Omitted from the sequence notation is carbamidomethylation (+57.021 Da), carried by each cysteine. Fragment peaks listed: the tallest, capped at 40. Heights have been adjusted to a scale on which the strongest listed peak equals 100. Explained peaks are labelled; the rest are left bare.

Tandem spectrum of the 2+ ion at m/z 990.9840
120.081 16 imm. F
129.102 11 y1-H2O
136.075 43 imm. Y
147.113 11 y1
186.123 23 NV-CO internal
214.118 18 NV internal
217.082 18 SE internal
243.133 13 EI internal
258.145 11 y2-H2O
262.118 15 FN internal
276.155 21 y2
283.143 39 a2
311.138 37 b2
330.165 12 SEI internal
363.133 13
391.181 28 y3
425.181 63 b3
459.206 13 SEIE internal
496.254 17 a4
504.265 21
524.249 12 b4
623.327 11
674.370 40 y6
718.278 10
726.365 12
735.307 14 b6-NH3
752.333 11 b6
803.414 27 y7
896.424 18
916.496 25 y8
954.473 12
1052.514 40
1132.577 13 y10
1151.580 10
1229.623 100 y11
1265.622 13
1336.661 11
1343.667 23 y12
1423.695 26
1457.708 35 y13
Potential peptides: {"YFNVNNPSEIEALVDEK": "98%"}
Modified residues: none; Theoretical neutral mass: 1979.9476 Da; Explained intensity: 78%; Cleavages seen: 12 of 16; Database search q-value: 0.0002

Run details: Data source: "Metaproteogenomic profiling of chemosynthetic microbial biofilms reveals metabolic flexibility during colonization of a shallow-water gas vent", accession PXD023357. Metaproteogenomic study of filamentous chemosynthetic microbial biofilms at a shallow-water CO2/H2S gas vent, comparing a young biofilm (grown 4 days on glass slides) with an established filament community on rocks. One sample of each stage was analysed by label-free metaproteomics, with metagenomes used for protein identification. For digestion, trypsin was used.